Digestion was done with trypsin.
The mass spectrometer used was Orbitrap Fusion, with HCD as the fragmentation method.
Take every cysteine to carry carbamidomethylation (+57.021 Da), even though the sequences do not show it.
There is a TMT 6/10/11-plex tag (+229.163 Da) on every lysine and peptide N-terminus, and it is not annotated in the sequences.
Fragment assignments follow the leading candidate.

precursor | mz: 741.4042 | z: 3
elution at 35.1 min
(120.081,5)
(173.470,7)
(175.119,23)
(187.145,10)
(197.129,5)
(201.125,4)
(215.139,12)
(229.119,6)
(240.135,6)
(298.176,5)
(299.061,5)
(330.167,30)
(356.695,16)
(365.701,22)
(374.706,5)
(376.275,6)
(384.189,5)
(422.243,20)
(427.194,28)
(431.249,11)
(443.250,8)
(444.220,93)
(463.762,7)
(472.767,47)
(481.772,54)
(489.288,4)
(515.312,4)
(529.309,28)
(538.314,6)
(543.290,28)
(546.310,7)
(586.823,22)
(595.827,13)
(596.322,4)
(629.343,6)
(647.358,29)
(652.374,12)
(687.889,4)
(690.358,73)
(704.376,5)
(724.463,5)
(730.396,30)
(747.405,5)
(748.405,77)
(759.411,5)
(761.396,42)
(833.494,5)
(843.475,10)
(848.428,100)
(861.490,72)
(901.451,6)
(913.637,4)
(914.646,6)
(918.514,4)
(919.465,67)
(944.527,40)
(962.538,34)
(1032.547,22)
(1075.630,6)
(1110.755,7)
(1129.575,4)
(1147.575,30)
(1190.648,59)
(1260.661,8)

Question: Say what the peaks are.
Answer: y1 at 175.119, y4 at 444.220, y5 at 543.290, y6 at 690.358, y7 at 761.396, y8 at 848.428, y9 at 919.465, y10 at 1032.547, y11 at 1147.575, y12 at 1260.661, b3 at 489.288, b4 at 546.310, b5 at 647.358, b6 at 748.405, b7 at 861.490, b8 at 962.538, b9 at 1075.630, b10 at 1190.648, y4-NH3 at 427.194, y9-H2O at 901.451, y11-H2O at 1129.575, b5-H2O at 629.343, b6-H2O at 730.396, b7-H2O at 843.475, b8-H2O at 944.527, a7 at 833.494, internal-TL-CO at 187.145, internal-VP at 197.129, internal-LD-CO at 201.125, internal-TL at 215.139, internal-LD at 229.119, internal-TLD at 330.167, internal-LTLD at 443.250, imm. F at 120.081

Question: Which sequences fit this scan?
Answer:
#1 TASGTTLTLDLASAFVPGDR [0.99]

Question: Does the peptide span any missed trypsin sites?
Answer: No missed sites.

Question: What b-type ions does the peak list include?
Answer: b3, b4, b5, b6, b7, b8, b9 and b10.

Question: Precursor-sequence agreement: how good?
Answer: Compared with the calculated m/z (741.4004), the error amounts to +5.1 ppm.